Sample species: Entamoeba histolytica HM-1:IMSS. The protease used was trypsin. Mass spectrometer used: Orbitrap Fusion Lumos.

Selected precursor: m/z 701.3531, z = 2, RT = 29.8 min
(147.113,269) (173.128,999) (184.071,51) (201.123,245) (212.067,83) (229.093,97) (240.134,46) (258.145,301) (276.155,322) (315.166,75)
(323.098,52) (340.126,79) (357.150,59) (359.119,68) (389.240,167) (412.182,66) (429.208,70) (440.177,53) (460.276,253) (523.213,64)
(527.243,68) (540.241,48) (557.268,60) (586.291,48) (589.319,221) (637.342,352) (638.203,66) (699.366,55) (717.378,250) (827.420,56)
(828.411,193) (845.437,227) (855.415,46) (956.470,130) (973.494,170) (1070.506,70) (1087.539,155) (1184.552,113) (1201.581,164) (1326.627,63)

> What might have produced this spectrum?
SLNNQQQEAIEK
Probability: 0.99
Runners-up: n/a

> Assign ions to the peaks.
y_1 at 147.113; a_2 at 173.128; b_2 at 201.123; NN internal at 229.093; y_2-H2O at 258.145; y_2 at 276.155; b_3 at 315.166; NNQ internal at 357.150; y_3 at 389.240; b_4-NH3 at 412.182; b_4 at 429.208; y_4 at 460.276; b_5-NH3 at 540.241; b_5 at 557.268; y_5 at 589.319; y_6-H2O at 699.366; y_6 at 717.378; y_7-H2O at 827.420; y_7-NH3 at 828.411; y_7 at 845.437; y_8-NH3 at 956.470; y_8 at 973.494; y_9-NH3 at 1070.506; y_9 at 1087.539; y_10-NH3 at 1184.552; y_10 at 1201.581